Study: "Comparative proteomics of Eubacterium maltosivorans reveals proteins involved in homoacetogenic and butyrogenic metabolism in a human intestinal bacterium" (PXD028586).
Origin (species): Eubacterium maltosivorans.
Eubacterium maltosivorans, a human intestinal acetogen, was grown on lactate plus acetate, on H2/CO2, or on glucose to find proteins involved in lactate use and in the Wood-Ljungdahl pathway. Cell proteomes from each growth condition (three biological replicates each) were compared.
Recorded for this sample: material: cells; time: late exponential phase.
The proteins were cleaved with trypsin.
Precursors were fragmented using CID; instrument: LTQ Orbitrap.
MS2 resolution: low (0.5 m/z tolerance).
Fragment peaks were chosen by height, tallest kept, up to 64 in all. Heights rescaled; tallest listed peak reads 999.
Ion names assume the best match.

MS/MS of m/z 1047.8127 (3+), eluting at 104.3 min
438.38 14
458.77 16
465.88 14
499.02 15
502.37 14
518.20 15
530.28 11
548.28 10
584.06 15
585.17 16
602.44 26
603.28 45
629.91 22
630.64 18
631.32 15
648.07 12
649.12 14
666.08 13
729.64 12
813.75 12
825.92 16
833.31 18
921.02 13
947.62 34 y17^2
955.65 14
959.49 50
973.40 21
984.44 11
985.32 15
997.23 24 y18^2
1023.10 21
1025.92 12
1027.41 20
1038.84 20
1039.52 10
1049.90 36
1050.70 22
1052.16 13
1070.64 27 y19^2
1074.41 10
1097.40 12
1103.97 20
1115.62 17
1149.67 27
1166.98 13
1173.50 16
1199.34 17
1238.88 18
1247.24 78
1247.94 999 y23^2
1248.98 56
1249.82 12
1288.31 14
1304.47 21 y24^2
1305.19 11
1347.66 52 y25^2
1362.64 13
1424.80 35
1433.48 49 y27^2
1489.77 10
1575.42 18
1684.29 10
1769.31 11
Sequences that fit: {"FEGNSIPVSAFVDNEDGTYMAGSSAYEKR": "strong, 90%"}
Modified residues: none; Monoisotopic mass: 3140.4033 Da; Precursor error: +4.1 ppm; Bonds covered: 7 of 28; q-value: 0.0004; Protein: Pyruvate:ferredoxin oxidoreductase (nifJ, A0A4P9C5U9); Position in protein: 649-677; Observed mass: 3140.416 Da